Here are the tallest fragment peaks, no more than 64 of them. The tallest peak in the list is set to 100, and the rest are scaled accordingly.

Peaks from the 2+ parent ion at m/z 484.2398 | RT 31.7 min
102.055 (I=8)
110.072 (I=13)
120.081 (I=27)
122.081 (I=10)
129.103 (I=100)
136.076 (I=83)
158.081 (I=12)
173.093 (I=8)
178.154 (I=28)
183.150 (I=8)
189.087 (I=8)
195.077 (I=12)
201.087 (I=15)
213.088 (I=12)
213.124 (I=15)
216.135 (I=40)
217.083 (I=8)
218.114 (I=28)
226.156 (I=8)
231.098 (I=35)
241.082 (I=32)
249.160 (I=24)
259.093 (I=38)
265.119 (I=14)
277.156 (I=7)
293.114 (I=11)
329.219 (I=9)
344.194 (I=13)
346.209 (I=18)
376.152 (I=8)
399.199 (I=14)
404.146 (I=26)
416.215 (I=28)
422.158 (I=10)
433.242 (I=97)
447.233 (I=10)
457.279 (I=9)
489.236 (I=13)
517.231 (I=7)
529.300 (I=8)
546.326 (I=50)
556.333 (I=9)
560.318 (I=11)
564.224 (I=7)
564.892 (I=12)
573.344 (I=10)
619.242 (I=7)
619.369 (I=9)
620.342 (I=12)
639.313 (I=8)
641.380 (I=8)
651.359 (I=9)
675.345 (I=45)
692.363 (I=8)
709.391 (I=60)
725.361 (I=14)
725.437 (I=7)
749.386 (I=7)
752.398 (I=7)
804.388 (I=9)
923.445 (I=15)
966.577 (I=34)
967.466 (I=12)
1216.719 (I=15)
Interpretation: EEYISKQA (99%)
PTMs: none | Formula: C42H66N10O16 | Monoisotopic mass: 966.4658 Da | Bond coverage: 5 of 7 | Neutral mass: 966.465 Da
Ion assignments:
102.055 (I=8) = a1
110.072 (I=13) = ?
120.081 (I=27) = ?
122.081 (I=10) = ?
129.103 (I=100) = ?
136.076 (I=83) = Y immonium
158.081 (I=12) = ?
173.093 (I=8) = ?
178.154 (I=28) = ?
183.150 (I=8) = ?
189.087 (I=8) = ?
195.077 (I=12) = ?
201.087 (I=15) = y2-NH3
213.088 (I=12) = ?
213.124 (I=15) = ?
216.135 (I=40) = int SK
217.083 (I=8) = ?
218.114 (I=28) = y2
226.156 (I=8) = ?
231.098 (I=35) = a2
241.082 (I=32) = b2-H2O
249.160 (I=24) = int YI-CO
259.093 (I=38) = b2
265.119 (I=14) = int EY-CO
277.156 (I=7) = int YI
293.114 (I=11) = int EY
329.219 (I=9) = int ISK
344.194 (I=13) = int SKQ
346.209 (I=18) = y3
376.152 (I=8) = ?
399.199 (I=14) = ?
404.146 (I=26) = b3-H2O
416.215 (I=28) = y4-NH3
422.158 (I=10) = b3
433.242 (I=97) = y4
447.233 (I=10) = ?
457.279 (I=9) = int ISKQ
489.236 (I=13) = ?
517.231 (I=7) = b4-H2O
529.300 (I=8) = y5-NH3
546.326 (I=50) = y5
556.333 (I=9) = ?
560.318 (I=11) = ?
564.224 (I=7) = ?
564.892 (I=12) = ?
573.344 (I=10) = ?
619.242 (I=7) = ?
619.369 (I=9) = ?
620.342 (I=12) = ?
639.313 (I=8) = ?
641.380 (I=8) = ?
651.359 (I=9) = ?
675.345 (I=45) = ?
692.363 (I=8) = y6-NH3
709.391 (I=60) = y6
725.361 (I=14) = ?
725.437 (I=7) = ?
749.386 (I=7) = ?
752.398 (I=7) = ?
804.388 (I=9) = ?
923.445 (I=15) = ?
966.577 (I=34) = ?
967.466 (I=12) = ?
1216.719 (I=15) = ?

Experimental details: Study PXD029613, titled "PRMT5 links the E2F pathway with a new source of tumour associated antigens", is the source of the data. The sample was obtained from Homo sapiens. Recorded for this sample: strain: HCT116; material: colon cancer cells. No protease was used to prepare these peptides. Instrument of acquisition: Orbitrap Fusion Lumos.